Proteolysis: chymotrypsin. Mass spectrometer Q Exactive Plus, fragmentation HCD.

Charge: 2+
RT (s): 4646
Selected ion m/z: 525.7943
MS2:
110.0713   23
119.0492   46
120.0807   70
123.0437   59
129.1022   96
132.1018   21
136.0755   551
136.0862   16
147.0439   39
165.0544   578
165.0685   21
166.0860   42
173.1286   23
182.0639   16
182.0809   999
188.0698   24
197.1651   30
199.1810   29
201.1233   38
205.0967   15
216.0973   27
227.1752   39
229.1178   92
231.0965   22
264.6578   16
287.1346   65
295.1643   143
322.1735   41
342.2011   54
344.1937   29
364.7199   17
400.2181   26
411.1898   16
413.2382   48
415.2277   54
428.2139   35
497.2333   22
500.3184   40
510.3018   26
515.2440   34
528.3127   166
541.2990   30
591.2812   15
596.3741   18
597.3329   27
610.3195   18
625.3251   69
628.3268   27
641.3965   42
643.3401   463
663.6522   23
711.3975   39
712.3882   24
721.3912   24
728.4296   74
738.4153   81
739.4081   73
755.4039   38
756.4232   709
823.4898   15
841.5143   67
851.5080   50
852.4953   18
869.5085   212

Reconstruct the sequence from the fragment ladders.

The precursor has m/z 525.7943 and charge 2+, which gives a neutral mass of 1049.574 Da.

b series read N-terminus first; origin at a proton (1.007):
b? 344.1937: +343.1864 = a gap, left open
b? 415.2277: +71.0340 = A
b? 528.3127: +113.0850 = L/I
b? 643.3401: +115.0274 = D
b? 756.4232: +113.0831 = L/I
b? 869.5085: +113.0853 = L/I
From: last b ion; to: whole peptide (MH+ - H2O); difference: 163.06 = Y

From these steps alone: [343.1864]ALDLLY. Leu and Ile weigh the same, so both are written L.

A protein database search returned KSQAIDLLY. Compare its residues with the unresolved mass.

KSQ accounts for the 343.1864 gap (calc. 343.186).
The whole peptide comes to 1049.576 Da, against 1049.574 measured.

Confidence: 99%
Labelled peaks: 136.0755 = immonium Y, 182.0809 = y1, 199.1810 = int LL-CO, 201.1233 = int ID-CO, 216.0973 = int SQ, 227.1752 = int LL, 229.1178 = int ID, 264.6578 = b5++, 287.1346 = int SQA, 295.1643 = y2, 322.1735 = b6++, 342.2011 = int IDL, 344.1937 = b3, 400.2181 = int SQAI, 413.2382 = int AIDL, 415.2277 = b4, 428.2139 = int QAID, 500.3184 = a5, 510.3018 = b5-H2O, 528.3127 = b5, 625.3251 = b6-H2O, 643.3401 = b6, 728.4296 = a7, 738.4153 = b7-H2O, 756.4232 = b7, 841.5143 = a8, 869.5085 = b8